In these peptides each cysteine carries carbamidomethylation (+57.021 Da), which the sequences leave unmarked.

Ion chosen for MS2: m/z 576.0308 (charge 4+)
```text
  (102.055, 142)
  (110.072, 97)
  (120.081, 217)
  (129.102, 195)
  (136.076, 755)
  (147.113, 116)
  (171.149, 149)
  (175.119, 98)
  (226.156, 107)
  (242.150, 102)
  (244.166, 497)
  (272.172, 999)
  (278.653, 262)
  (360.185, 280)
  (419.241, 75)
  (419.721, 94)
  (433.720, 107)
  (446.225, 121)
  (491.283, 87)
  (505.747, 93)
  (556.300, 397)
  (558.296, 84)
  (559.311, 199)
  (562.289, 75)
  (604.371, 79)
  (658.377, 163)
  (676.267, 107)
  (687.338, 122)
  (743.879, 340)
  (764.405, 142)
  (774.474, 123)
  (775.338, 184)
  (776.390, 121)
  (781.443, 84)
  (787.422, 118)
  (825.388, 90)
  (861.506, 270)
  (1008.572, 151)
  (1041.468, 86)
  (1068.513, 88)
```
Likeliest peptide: EHFDFVLTSEAVGCPKPDPR
Confidence: 0.60
Competing matches: other (confidence 0.40)
Precursor neutral mass: 2300.094 Da
Annotation: 102.055: a1+, 110.072: H immonium, 120.081: F immonium, 175.119: y1+, 272.172: y2+, 676.267: b5+, 775.338: b6+
Further peaks fit a co-eluting peptide: RYVHYFSGLLSGSIK (3+), giving 147.113: y1+, 419.241: b3+, 491.283: y5+, 556.300: b4+, 604.371: y6+, 774.474: y8+, 861.506: y9+, 1008.572: y10+

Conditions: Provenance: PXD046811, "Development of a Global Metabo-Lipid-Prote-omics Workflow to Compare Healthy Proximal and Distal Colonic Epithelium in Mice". Sample from Mus musculus. Conditions of this sample: genotype: wild type; health: healthy. Digestion protease: trypsin. Acquisition: HCD on Q Exactive HF-X.